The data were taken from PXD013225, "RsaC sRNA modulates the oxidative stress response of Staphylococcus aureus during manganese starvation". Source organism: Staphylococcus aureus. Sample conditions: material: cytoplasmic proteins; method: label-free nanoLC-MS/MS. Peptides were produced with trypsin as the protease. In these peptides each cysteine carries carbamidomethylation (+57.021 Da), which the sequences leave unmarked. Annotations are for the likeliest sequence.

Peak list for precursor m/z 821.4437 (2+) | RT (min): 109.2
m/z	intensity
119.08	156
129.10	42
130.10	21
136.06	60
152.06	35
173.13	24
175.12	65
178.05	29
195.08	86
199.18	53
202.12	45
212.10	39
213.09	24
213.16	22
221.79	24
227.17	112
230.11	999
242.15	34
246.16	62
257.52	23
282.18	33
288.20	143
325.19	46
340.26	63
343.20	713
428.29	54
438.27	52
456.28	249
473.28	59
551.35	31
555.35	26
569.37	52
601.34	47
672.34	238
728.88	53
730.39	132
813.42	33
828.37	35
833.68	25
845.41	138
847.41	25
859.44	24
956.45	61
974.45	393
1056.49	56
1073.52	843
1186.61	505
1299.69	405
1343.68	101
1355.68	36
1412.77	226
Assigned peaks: 175.12 -> y1 +R; 246.16 -> y2 +A; 473.28 -> y4 +NL; 601.34 -> y5 +Q; 730.39 -> y6 +E; 845.41 -> y7 +D; 974.45 -> y8 +E; 1073.52 -> y9 +V; 1186.61 -> y10 +I; 1299.69 -> y11 +L; 1412.77 -> y12 +I; 230.11 -> b2 +TQ; 343.20 -> b3 +I; 456.28 -> b4 +L; 569.37 -> b5 +I; 956.45 -> y8-H2O; 1056.49 -> y9-NH3; 212.10 -> b2-H2O; 213.09 -> b2-NH3; 325.19 -> b3-H2O; 438.27 -> b4-H2O; 551.35 -> b5-H2O; 202.12 -> a2; 428.29 -> a4; 199.18 -> int IL-CO; 213.16 -> int IV; 227.17 -> int IL; 242.15 -> int QI; 340.26 -> int ILI
Interpretation: TQILIVEDEQNLAR
Probability: 99%
Chemical formula: C70H120N20O25 | Precursor mass error: -0.3 ppm | Explained intensity: 81% | Backbone bonds with an ion: 11 of 13 | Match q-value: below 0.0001 | Source protein: Response regulator ArlR (arlR, P0C000) | Species: Staphylococcus aureus | Neutral mass: 1640.873 Da | Residues whose order the peaks leave open: T1-Q2, N11-L12